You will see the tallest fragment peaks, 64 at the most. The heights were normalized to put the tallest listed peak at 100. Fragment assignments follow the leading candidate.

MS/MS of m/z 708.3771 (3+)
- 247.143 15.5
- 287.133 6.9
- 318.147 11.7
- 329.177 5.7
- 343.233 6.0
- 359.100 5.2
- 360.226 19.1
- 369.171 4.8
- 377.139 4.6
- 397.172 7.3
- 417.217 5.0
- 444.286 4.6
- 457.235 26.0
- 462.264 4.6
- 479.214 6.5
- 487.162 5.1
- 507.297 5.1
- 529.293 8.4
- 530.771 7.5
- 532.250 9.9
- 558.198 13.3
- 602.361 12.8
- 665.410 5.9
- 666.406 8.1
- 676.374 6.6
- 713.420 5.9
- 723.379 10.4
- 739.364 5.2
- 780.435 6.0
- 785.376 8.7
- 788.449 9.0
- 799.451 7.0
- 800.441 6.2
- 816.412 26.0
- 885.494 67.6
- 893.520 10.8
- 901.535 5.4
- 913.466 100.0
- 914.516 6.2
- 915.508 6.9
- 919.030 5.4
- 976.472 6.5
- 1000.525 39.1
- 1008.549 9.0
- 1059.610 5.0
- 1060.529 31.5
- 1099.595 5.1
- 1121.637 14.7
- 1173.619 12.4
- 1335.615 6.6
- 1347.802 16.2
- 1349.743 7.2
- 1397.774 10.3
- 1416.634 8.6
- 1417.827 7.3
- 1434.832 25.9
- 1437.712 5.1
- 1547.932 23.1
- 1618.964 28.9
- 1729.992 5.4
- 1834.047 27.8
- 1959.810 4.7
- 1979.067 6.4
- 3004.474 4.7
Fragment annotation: 343.233 -> y3, 665.410 -> y6, 780.435 -> y7, 893.520 -> y8, 1008.549 -> y9, 1121.637 -> y10, 1347.802 -> y12, 1434.832 -> y13, 1547.932 -> y14, 1618.964 -> y15, 1834.047 -> y17, 1729.992 -> y16-17, 359.100 -> b3-18, 487.162 -> b4-18, 558.198 -> b5-18, 287.133 -> int SQA
Proposed peptide: EC[+57.0215]SQALSLILDIDHGKPVK
Reliability: near certain, 99%
Molecular formula: C92H155N25O30S
Calculated mass: 2122.1092 Da
Precursor mass error: +0.1 ppm
Cleavages seen: 11 of 18
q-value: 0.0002
Protein: Platelet-activating factor acetylhydrolase (PLA2G7, Q13093)
Position in protein: 228-246
Taxon: Homo sapiens
Stretches of unproven order: E1-C2, S3-Q4, H14-K16, P17-K19

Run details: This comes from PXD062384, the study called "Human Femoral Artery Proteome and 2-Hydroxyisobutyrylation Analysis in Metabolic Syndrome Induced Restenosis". The sample comes from Homo sapiens. Protease: trypsin. The mass spectrometer was timsTOF Pro. Where isotope peaks gave a fragment's charge, it was converted to its singly charged m/z.